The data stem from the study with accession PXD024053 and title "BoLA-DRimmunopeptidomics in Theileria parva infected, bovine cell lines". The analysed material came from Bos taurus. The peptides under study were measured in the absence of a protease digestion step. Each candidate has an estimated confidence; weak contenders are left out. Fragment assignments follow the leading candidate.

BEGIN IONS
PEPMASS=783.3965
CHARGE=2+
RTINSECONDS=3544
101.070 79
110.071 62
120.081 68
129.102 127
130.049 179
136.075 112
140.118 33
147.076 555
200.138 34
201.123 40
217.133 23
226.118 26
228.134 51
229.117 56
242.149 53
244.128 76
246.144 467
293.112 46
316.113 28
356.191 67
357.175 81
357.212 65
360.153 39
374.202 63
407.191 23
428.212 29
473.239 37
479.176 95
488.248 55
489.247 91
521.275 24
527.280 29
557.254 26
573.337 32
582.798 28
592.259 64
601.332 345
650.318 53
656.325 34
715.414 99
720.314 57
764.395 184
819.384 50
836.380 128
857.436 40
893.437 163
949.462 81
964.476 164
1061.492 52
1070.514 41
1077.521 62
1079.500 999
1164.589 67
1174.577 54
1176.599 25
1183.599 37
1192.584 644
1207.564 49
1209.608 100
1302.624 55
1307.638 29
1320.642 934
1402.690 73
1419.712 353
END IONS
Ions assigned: y1 +Q 147.076; y2 +V 246.144; y3 +Q 374.202; b2 +KD 244.128; b4 +PF 488.248; b5 +I 601.332; b6 +Y 764.395; b7 +E 893.437; b8 +A 964.476; b9 +D 1079.500; b10 +I 1192.584; b11 +Q 1320.642; b12 +V 1419.712; y1-NH3 130.049; y2-H2O 228.134; y2-NH3 229.117; y3-H2O 356.191; y3-NH3 357.175; y6-NH3 656.325; b2-H2O 226.118; b9-H2O 1061.492; b10-H2O 1174.577; b11-H2O 1302.624; b12-NH3 1402.690; a5 573.337; a10 1164.589; int(IQ) 242.149; int(YE) 293.112; int(EAD) 316.113; int(DPF) 360.153; int(ADIQ) 428.212; int(DPFI) 473.239; int(YEAD) 479.176; int(PFIY) 521.275; int(PFIYE) 650.318; imm(Q) 101.070; imm(F) 120.081; imm(Y) 136.075
ID: KDPFIYEADIQVQ - 99%
Mods: none; Monoisotopic mass: 1564.7773 Da; Precursor error: +0.7 ppm; Bond coverage: 10 of 12; Source protein: Protein zwilch homolog (ZWILCH, A6QM04); Location: 29-41; Taxon: Bos taurus